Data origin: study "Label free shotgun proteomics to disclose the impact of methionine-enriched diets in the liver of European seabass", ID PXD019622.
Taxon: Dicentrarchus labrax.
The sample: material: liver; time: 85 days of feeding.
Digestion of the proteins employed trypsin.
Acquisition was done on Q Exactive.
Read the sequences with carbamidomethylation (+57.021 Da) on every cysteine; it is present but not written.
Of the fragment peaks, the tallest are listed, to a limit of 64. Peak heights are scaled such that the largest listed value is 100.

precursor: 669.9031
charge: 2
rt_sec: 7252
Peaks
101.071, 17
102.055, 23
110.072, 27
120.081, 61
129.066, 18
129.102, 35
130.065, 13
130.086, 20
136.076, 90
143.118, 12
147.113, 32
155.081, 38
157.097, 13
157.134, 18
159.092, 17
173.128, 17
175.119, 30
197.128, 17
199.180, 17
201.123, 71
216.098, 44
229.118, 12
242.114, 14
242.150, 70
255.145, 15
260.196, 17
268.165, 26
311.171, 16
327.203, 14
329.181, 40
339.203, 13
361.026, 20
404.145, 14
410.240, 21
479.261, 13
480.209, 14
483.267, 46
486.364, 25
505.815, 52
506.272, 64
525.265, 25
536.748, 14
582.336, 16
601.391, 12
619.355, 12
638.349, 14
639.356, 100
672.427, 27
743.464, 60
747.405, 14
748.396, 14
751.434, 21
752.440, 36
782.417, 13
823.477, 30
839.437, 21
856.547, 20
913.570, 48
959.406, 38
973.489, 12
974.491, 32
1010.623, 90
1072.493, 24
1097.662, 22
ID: GAISPGLAADLLLK
How sure: 0.99
Formula: C61H107N15O18
Theoretical neutral mass: 1337.7919 Da
Intensity explained: 39%
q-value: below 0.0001
Protein's organism: Dicentrarchus labrax
Stretches of unproven order: G1-A2
Identified fragments: a2 101.07, b2 129.07, y1-H2O 129.10, y1-NH3 130.09, y1 147.11, int(SPG) 242.11, b3 242.15, y2 260.20, int(PGL) 268.17, b4-H2O 311.17, b4 329.18, int(PGLA) 339.20, int(PGLAA) 410.24, y4 486.36, y10^2+ 505.82, int(PGLAAD) 525.27, y5 601.39, y6 672.43, y7 743.46, y8 856.55, y9 913.57, y10 1010.62, y11 1097.66